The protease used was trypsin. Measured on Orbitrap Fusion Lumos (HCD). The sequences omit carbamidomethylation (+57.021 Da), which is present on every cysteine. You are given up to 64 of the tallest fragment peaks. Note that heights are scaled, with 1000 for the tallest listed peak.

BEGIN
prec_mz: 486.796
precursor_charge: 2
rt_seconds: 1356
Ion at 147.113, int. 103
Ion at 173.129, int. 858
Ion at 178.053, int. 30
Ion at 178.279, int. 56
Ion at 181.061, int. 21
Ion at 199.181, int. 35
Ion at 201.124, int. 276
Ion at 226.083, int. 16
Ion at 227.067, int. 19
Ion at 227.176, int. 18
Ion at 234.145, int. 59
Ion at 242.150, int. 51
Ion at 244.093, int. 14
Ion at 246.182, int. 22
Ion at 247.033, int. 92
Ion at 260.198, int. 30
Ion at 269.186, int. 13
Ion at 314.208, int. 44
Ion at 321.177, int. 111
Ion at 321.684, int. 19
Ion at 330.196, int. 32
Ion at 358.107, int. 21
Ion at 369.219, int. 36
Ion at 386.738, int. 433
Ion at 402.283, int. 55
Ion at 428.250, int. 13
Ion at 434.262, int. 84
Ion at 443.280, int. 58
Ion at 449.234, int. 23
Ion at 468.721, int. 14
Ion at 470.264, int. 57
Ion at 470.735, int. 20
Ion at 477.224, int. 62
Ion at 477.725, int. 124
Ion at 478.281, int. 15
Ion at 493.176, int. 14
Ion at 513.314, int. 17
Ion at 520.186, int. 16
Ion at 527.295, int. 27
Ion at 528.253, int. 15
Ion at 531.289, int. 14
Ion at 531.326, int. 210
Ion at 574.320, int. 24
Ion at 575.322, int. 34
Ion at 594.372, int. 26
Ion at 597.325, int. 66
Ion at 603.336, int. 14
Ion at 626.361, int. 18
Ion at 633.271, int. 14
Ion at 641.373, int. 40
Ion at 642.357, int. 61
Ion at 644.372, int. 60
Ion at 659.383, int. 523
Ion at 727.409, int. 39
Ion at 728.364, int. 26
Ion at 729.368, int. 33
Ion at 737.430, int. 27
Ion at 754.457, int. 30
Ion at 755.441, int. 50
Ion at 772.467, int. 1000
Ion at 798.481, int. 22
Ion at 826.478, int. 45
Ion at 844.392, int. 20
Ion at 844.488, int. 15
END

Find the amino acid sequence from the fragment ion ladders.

The neutral mass calculated from the precursor m/z 486.796 and charge 2+ is 971.577 Da.

y series, reading in from the C-terminus, initial value water plus a proton (19.018):
y1 147.113: +128.095 = K
y2 246.182: +99.069 = V
y3 402.283: +156.101 = R
y4 531.326: +129.043 = E
y5 659.383: +128.057 = Q
y6 772.467: +113.084 = L/I
Remaining mass between the last y ion and MH+: 200.12 = maybe L/I + S, or T + V; order not shown

b series from the N-terminal end, starting value H+ (1.007):
b2 201.124: +200.117 = maybe L/I + S, or T + V; order not shown
b3 314.208: +113.084 = L/I
b? 727.409: +413.201 = a gap of unknown composition
b? 826.478: +99.069 = V
The last b ion falls 128.10 short of MH+ minus water, which corresponds to K

Sequence with mass gaps: (200.117 Da)LQERVK. Leu and Ile weigh the same, so both are written L.

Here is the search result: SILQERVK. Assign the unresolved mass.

200.117 Da is SI, whose residues add up to 200.116.
The whole peptide comes to 971.576 Da, against 971.577 measured.

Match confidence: 99%
Peak annotations: 147.113 y1; 246.182 y2; 402.283 y3; 531.326 y4; 659.383 y5; 330.196 y5++; 772.467 y6; 386.738 y6++; 443.280 y7++; 201.124 b2; 314.208 b3; 727.409 b6; 826.478 b7; 513.314 y4-H2O; 641.373 y5-H2O; 642.357 y5-NH3; 321.684 y5-NH3++; 754.457 y6-H2O; 755.441 y6-NH3; 173.129 a2; 798.481 a7; 478.281 p-NH3++; 199.181 IL-CO internal; 227.176 IL internal; 242.150 LQ internal; 527.295 LQER internal
Apparently also in the isolation window: QDMYLSSK, 2+, precursor 486.23. Ions: 234.145 y2; 244.093 b2; 321.177 y3; 434.262 y4; 597.325 y5; 728.364 y6